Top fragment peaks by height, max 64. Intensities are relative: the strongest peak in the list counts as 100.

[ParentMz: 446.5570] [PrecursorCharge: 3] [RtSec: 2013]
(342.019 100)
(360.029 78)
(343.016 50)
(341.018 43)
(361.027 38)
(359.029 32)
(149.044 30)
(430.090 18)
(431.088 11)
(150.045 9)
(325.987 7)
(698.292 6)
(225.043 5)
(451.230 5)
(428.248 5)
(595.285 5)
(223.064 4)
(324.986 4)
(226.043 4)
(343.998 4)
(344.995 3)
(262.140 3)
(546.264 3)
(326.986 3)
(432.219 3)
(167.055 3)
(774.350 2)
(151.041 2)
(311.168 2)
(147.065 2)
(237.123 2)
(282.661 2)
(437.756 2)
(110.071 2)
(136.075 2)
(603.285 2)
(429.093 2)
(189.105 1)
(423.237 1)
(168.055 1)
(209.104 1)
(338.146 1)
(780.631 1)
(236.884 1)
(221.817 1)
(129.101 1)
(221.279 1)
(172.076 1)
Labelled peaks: H immonium (110.07) | y(1)-H2O (129.10) | b(2) (209.10) | b(5)++ (282.66) | b(6)++ (311.17) | b(3) (338.15) | a(4) (423.24) | y(6) (432.22) | b(4) (451.23) | y(8) (546.26) | y(9) (603.29) | y(12) (774.35)
Top hit: HAEILGGGGGGGGGGGK
P(correct): 0.90
Theoretical neutral mass: 1336.6484 Da
Precursor mass error: +0.6 ppm
Cleavages seen: 8 of 16
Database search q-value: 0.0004
Observed mass: 1336.649 Da
Stretches of unproven order: H1-A2, G12-K17

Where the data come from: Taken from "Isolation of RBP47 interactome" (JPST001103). This sample is of Arabidopsis thaliana origin. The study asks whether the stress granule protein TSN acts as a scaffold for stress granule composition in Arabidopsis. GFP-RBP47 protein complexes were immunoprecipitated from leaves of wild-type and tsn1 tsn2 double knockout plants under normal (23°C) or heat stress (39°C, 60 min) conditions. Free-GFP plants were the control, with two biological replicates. The sample: material: leaf; extract: anti-GFP immunoprecipitate, on-bead tryptic digest. Proteins were proteolysed with trypsin. MS used: LTQ Orbitrap.